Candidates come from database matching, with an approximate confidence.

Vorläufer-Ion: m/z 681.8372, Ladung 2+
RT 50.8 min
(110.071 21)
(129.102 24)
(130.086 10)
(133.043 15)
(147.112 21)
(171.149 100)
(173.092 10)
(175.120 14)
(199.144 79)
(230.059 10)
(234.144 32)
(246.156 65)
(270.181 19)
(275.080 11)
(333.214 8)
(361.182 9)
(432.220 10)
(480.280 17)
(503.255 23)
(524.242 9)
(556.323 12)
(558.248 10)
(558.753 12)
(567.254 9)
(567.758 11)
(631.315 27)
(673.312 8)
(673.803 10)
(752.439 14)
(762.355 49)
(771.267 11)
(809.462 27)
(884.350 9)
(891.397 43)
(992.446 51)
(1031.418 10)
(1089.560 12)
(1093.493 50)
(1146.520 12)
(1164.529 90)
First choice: VVATTQ(deam)MQAADAR (prob. 99%)
Mods: deamidation on Q6 | Chemical formula: C55H95N17O21S | Mass error: -0.8 ppm | Matched intensity: 66% | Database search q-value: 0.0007 | From protein: Aminopeptidase N (Anpep, P97449)
Fragment matches:
(110.071 21) unassigned
(129.102 24) unassigned
(130.086 10) unassigned
(133.043 15) unassigned
(147.112 21) unassigned
(171.149 100) a2+
(173.092 10) internal AT
(175.120 14) y1+
(199.144 79) b2+
(230.059 10) unassigned
(234.144 32) unassigned
(246.156 65) y2+
(270.181 19) b3+
(275.080 11) unassigned
(333.214 8) unassigned
(361.182 9) y3+
(432.220 10) y4+
(480.280 17) unassigned
(503.255 23) y5+
(524.242 9) unassigned
(556.323 12) unassigned
(558.248 10) unassigned
(558.753 12) unassigned
(567.254 9) unassigned
(567.758 11) unassigned
(631.315 27) y6+
(673.312 8) unassigned
(673.803 10) unassigned
(752.439 14) unassigned
(762.355 49) y7+
(771.267 11) unassigned
(809.462 27) unassigned
(884.350 9) unassigned
(891.397 43) y8+
(992.446 51) y9+
(1031.418 10) unassigned
(1089.560 12) unassigned
(1093.493 50) y10+
(1146.520 12) y11-H2O+
(1164.529 90) y11+

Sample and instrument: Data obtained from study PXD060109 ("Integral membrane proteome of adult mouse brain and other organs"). The biological source of the sample is Mus musculus. Label-free quantitative proteomics of integral membrane fractions from brain and other organs of adult wild-type mice, used to compare the abundance of calcium transport systems (PMCA, NCX, SERCA) across tissues. There is one run per tissue. Experimental condition: genotype: wild type; material: intestine; extract: integral membrane fraction (carbonate-extracted); time: adult. Digestion protease: trypsin.